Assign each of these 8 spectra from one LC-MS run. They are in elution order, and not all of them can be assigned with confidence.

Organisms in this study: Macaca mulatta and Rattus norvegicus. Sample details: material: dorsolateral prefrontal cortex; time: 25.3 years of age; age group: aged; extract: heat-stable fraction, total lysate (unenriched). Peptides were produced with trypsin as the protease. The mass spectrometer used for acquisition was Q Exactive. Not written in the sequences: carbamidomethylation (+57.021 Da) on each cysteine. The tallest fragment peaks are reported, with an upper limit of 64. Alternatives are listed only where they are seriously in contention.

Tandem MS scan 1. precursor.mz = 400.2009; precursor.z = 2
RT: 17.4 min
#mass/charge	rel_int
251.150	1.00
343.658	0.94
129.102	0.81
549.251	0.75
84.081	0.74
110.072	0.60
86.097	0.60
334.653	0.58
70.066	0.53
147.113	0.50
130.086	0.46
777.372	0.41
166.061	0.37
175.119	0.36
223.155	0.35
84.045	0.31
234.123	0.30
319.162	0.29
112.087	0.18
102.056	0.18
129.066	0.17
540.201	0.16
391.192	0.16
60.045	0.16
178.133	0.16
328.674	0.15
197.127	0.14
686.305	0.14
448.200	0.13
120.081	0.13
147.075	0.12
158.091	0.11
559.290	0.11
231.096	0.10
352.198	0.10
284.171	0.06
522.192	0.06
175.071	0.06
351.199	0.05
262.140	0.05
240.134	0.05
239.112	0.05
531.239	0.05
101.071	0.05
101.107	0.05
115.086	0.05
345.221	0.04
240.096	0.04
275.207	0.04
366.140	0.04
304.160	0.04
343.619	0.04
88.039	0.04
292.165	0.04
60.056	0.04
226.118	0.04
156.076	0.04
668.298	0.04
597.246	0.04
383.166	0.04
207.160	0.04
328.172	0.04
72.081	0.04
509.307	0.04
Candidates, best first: no peptide assigned

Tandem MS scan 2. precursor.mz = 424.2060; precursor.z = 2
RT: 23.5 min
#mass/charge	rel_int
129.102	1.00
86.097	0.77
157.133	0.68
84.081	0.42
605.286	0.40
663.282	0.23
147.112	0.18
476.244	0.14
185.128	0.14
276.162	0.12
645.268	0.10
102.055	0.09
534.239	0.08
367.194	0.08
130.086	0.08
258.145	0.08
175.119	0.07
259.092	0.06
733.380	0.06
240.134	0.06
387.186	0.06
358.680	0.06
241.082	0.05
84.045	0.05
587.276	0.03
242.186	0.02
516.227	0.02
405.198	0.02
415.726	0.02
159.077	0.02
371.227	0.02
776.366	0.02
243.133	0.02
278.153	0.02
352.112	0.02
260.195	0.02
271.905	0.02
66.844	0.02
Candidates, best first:
1) ALEEEEK - fairly high
Mods: none
Elemental formula: C35H58N8O16
Monoisotopic mass: 846.3971 Da
Assigned peaks:
y1 147.112
y3 405.198
y4 534.239
y5 663.282
y6 776.366
b2 185.128
y1-H2O 129.102
y1-NH3 130.086
y2-H2O 258.145
y3-H2O 387.186
y4-H2O 516.227
y5-H2O 645.268
a2 157.133
internal EE-H2O 241.082
internal LE 243.133
internal EE 259.092
immonium E-H2O 84.045
immonium K-NH3 84.081
immonium L/I 86.097
immonium E 102.055
Probable second peptide in the scan: LKEAETR (2+, m/z 423.74): y1 175.119, b2 242.186, b3 371.227, y4 476.244, y5 605.286, y6 733.380

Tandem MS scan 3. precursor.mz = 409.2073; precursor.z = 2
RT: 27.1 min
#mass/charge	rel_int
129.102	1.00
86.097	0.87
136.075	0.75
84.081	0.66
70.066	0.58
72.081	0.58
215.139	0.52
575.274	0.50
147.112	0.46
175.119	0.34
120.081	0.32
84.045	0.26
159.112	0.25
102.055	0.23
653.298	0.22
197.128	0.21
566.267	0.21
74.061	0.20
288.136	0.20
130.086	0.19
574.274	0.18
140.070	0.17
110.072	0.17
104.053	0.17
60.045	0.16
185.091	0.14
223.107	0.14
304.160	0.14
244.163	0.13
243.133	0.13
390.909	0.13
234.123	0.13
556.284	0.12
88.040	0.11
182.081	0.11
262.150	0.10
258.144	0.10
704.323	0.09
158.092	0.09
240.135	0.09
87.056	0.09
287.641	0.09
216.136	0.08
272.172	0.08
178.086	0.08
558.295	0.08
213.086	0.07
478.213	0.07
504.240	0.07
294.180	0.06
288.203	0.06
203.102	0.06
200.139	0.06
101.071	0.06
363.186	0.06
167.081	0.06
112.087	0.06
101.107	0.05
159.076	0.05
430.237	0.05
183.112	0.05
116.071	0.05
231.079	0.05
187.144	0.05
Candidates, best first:
1) LEAAEER - medium
Assigned peaks:
y1 175.119
y2 304.160
y4 504.240
y5 575.274
y6 704.323
b2 243.133
y1-NH3 158.092
a2 215.139
immonium E-H2O 84.045
immonium L/I 86.097
immonium E 102.055
immonium R-NH3 112.087

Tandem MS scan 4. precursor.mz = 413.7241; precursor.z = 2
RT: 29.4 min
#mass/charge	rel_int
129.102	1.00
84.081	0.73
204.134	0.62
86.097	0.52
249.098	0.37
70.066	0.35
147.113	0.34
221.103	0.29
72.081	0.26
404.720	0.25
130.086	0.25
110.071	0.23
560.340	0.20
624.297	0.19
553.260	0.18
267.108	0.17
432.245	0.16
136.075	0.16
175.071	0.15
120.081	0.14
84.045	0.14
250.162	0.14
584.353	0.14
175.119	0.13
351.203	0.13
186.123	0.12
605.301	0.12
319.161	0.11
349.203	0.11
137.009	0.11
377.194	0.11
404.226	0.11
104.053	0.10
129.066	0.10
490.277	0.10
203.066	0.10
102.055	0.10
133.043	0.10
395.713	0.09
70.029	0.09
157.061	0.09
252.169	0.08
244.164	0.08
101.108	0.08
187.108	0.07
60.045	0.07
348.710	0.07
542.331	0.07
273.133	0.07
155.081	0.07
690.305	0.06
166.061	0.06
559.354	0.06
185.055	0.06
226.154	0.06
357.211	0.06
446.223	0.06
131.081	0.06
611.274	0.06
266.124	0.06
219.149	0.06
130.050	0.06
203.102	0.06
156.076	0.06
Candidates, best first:
1) EHKLDGK - high
Mods: none
Elemental formula: C35H59N11O12
Monoisotopic mass: 825.4345 Da
Assigned peaks:
y1 147.113
y2 204.134
y3 319.161
y4 432.245
y5 560.340
y6^2 349.203
b2 267.108
y1-H2O 129.102
y1-NH3 130.086
y2-H2O 186.123
y2-NH3 187.108
y5-H2O 542.331
b2-H2O 249.098
b3-H2O 377.194
b4-H2O 490.277
b5-H2O 605.301
a1 102.055
p-H2O^2 404.720
internal KLD 357.211
immonium E-H2O 84.045
immonium K-NH3 84.081
immonium L/I 86.097
immonium K 101.108
immonium H 110.071

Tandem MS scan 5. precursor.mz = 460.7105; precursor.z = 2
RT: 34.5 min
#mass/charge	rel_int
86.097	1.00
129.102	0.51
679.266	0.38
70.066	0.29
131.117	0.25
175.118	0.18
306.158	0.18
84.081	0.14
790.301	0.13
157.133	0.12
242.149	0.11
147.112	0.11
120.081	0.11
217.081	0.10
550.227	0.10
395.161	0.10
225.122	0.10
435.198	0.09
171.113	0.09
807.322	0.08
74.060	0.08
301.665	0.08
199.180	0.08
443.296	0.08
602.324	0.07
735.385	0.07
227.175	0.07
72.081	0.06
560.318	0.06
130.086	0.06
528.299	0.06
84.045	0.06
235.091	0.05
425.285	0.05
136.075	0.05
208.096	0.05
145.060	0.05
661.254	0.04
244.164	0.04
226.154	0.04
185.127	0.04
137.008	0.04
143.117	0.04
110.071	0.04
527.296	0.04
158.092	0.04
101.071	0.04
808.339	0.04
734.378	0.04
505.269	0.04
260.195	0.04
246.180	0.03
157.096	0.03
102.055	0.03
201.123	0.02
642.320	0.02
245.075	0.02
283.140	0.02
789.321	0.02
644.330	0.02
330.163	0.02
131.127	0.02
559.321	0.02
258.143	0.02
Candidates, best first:
1) LQEDEMR - high
Mods: none
Elemental formula: C36H61N11O15S
Monoisotopic mass: 919.4069 Da
Assigned peaks:
y1 175.118
y2 306.158
y3 435.198
y4 550.227
y5 679.266
y6 807.322
b2 242.149
y1-NH3 158.092
y5-H2O 661.254
y6-H2O 789.321
y6-NH3 790.301
y6-H2O^2 395.161
b2-NH3 225.122
internal ED-CO 217.081
internal ED 245.075
immonium E-H2O 84.045
immonium L/I 86.097
immonium Q 101.071
immonium E 102.055

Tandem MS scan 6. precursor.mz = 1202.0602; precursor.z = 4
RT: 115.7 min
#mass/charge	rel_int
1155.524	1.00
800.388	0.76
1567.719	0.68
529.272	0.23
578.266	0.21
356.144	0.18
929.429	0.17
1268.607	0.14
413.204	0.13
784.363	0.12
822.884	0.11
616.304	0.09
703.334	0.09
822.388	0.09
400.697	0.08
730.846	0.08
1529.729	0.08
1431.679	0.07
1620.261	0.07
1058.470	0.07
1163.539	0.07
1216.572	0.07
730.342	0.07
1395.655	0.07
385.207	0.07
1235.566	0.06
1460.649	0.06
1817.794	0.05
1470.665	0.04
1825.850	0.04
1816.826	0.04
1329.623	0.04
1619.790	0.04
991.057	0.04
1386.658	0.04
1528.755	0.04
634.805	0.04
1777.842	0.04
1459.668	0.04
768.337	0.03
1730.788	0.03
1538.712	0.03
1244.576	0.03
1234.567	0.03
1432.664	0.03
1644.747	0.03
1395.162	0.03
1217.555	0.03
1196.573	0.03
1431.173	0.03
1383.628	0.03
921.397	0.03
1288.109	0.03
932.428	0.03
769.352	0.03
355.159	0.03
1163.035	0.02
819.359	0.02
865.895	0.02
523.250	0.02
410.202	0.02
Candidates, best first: not identified

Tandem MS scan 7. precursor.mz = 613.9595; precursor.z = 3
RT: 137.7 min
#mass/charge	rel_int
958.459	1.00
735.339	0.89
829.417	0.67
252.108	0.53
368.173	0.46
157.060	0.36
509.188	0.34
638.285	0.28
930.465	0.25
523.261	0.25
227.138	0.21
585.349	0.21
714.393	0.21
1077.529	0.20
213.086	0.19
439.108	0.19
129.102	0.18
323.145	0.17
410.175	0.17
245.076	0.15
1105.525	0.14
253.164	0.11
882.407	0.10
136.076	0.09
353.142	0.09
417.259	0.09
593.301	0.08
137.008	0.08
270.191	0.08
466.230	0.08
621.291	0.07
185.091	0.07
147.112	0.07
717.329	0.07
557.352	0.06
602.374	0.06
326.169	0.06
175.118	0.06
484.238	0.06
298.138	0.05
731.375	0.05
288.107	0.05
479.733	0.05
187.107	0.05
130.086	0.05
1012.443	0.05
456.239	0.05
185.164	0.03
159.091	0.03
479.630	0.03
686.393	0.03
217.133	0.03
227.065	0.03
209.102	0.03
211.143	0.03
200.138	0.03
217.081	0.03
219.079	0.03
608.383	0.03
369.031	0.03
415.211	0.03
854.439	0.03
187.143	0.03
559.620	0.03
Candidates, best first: not identified

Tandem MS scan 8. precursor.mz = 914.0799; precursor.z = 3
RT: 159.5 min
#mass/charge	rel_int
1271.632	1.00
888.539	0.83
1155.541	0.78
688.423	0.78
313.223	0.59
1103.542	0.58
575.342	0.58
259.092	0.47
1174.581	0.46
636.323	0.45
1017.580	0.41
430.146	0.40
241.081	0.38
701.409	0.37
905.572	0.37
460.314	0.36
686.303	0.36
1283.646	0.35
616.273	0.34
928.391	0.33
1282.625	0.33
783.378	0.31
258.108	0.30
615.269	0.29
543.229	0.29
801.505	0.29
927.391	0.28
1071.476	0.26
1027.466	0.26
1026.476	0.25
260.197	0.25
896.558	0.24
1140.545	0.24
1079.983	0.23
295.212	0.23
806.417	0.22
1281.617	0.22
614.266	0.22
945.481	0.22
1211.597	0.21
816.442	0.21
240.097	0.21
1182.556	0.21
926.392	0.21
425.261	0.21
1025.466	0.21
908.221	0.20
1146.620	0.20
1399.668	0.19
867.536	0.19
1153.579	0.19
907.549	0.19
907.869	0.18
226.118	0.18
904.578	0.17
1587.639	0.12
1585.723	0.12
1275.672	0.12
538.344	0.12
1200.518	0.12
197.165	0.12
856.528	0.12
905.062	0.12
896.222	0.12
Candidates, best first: unassigned